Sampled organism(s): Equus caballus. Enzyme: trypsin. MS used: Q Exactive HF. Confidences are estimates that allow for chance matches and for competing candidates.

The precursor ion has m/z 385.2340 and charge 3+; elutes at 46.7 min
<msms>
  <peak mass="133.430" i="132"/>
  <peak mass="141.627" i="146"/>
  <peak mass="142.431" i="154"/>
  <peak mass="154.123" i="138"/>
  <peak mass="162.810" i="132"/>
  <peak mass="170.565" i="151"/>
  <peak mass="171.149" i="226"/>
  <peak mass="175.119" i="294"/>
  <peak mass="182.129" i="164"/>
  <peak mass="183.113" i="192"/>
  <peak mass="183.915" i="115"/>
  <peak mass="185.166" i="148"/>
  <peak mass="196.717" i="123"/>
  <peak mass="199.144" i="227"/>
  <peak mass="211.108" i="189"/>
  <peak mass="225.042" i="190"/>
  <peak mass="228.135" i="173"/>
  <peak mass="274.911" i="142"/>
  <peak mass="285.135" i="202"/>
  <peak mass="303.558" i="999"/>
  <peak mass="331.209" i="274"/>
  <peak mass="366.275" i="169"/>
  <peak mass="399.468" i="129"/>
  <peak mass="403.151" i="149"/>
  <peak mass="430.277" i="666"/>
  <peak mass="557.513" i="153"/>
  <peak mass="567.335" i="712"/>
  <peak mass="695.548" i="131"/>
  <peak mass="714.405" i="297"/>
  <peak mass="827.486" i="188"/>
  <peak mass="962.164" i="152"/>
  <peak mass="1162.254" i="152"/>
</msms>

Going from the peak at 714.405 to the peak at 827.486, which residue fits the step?
Gap 113.081: leucine or isoleucine (L/I), residue mass 113.084.

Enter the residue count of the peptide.
Length: 10 residues.

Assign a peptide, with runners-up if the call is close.
VQVLFHVVGR
Confidence: 99%

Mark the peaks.
175.12 y1
211.11 b2-NH3
228.14 b2
331.21 y3
430.28 y4
567.34 y5
714.41 y6
827.49 y7

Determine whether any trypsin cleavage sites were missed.
There are none.

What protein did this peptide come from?
Transmembrane protein 132C (TMEM132C, A0A9L0TS25), residues 151 to 160 (not unique: other genes encoding it, 1).

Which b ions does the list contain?
b2.

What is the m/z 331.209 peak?
mz=331.209; ion=y3; description=the last 3 residues (VGR), charge 1+